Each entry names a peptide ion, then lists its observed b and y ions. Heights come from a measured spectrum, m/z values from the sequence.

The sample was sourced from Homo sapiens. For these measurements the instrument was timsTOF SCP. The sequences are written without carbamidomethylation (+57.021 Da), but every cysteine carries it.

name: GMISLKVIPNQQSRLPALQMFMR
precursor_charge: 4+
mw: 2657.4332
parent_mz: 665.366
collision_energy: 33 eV
mass: [302.153, 389.185, 453.228, 502.269, 527.310, 584.268, 630.364, 631.847, 675.363, 712.327, 729.433, 739.392, 776.935, 803.421, 825.411, 842.517, 860.443, 908.969, 965.511, 993.501, 1015.045]
I: [45, 55, 45, 19, 92, 64, 33, 54, 52, 49, 100, 57, 38, 63, 98, 69, 44, 44, 59, 41, 48]
assignment: ["b3", "b4", "y3", "b5", "b10++", "y4", "b6", "y10++", "y11++", "y5", "b7", "y12++", "b14++", "y13++", "y6", "b8", "y14++", "y15++", "y16++", "y8", "y17++"]

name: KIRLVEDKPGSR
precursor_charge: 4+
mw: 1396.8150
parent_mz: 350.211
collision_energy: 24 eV
mass: [256.189, 319.172, 398.287, 416.225, 511.371, 540.332, 544.320, 612.359, 659.347, 854.509]
I: [45, 100, 30, 81, 18, 24, 37, 13, 29, 26]
assignment: ["b4++", "y3", "b3", "y4", "b4", "b9++", "y5", "b11++", "y6", "b7"]

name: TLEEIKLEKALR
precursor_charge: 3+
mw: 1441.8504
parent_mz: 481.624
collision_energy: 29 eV
mass: [288.203, 344.182, 359.240, 429.282, 473.224, 485.824, 487.335, 550.345, 614.867, 616.378, 671.409, 729.462, 857.557, 970.641]
I: [100, 63, 50, 88, 52, 56, 97, 68, 91, 100, 55, 80, 48, 9]
assignment: ["y2", "b3", "y3", "y7++", "b4", "y8++", "y4", "y9++", "y10++", "y5", "y11++", "y6", "y7", "y8"]

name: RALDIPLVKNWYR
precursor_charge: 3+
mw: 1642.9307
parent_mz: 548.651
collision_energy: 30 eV
mass: [333.700, 338.182, 341.230, 456.257, 489.780, 524.262, 538.306, 560.846, 569.341, 594.848, 638.305, 766.399, 779.477, 865.468, 878.546]
I: [60, 36, 42, 71, 70, 51, 35, 15, 100, 57, 44, 23, 34, 36, 39]
assignment: ["b6++", "y2", "b3", "b4", "y7++", "y3", "y8++", "b10++", "b5", "y9++", "y4", "y5", "b7", "y6", "b8"]

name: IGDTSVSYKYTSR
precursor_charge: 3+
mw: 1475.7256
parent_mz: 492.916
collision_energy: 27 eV
mass: [262.151, 363.199, 387.187, 452.730, 502.264, 526.262, 545.780, 596.304, 653.817, 654.357, 660.320, 682.328, 817.420, 904.452, 1003.521]
I: [81, 39, 37, 86, 50, 100, 49, 60, 42, 69, 49, 47, 37, 38, 74]
assignment: ["y2", "y3", "b4", "y7++", "y8++", "y4", "y9++", "y10++", "y11++", "y5", "b7", "y12++", "y6", "y7", "y8"]

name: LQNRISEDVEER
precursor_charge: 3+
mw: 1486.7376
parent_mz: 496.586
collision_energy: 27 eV
mass: [217.106, 242.150, 256.651, 304.162, 421.230, 433.204, 478.743, 512.294, 528.278, 532.273, 566.783, 623.805, 647.299, 687.834, 712.410, 776.342, 863.374, 976.458]
I: [26, 28, 36, 46, 28, 56, 26, 54, 28, 42, 45, 82, 37, 100, 26, 16, 18, 13]
assignment: ["y3++", "b2", "b4++", "y2", "b7++", "y3", "b8++", "b4", "b9++", "y4", "y9++", "y10++", "y5", "y11++", "b6", "y6", "y7", "y8"]

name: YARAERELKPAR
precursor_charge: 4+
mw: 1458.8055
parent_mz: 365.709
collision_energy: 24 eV
mass: [343.209, 374.198, 435.269, 438.720, 471.304, 495.262, 535.309, 559.309, 584.388, 591.289, 713.430]
I: [57, 46, 69, 47, 46, 14, 56, 100, 15, 16, 16]
assignment: ["y3", "b6++", "y7++", "b7++", "y4", "b8++", "y9++", "b9++", "y5", "b5", "y6"]